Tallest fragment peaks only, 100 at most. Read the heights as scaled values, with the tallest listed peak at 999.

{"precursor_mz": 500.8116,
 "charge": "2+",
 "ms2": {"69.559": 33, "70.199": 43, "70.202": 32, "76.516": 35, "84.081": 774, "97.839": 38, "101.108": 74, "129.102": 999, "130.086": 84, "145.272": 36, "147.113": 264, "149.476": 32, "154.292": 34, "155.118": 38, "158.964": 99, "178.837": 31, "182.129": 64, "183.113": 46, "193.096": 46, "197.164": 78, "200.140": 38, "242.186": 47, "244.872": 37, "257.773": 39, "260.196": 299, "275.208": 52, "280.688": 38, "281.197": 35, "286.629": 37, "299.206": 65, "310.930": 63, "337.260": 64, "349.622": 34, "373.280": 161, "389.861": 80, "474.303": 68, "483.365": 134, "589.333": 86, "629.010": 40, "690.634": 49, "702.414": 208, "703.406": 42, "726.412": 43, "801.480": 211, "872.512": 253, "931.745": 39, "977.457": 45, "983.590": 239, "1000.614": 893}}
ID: KAVIDAQKK
Conf.: 99%
Other possibilities: n/a
Modifications: none
Elemental formula: C44H81N13O13
Precursor mass error: +1.0 ppm
Share of listed intensity explained: 67%
Cleavages seen: 7 of 8
Source protein: Lipoprotein (SAMN05444388_11370, A0A1M5UA25)
Position in protein: 170-178
Organism: Flavobacterium johnsoniae
Precursor neutral mass: 999.609 Da
Order taken from the database: A6-Q7
Peaks accounted for:
mz,ion
84.081,Imm-K-NH3
101.108,a1
129.102,y1-H2O
130.086,y1-NH3
147.113,y1
182.129,b2-H2O
183.113,b2-NH3
200.140,b2
275.208,y2
281.197,b3-H2O
299.206,b3
474.303,y4
589.333,y5
702.414,y6
726.412,b7
801.480,y7
872.512,y8
1000.614,parent

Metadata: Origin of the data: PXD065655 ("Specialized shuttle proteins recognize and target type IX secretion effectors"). The analysed material came from Flavobacterium johnsoniae. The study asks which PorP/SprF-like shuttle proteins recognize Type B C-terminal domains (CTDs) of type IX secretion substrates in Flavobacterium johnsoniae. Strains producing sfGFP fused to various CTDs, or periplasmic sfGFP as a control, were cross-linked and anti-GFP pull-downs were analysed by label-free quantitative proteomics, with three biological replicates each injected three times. Sample details: strain: CJ1827 (streptomycin-resistant derivative of ATCC 17061); material: cell lysate; medium: Casitone Yeast Extract (CYE); extract: anti-GFP co-immunoprecipitation after DSSO cross-linking. The protein sample was treated with trypsin for digestion. Instrument used: Q Exactive Plus. These are deconvoluted peaks, so an ion of higher charge, the precursor included, can appear at its 1+ m/z.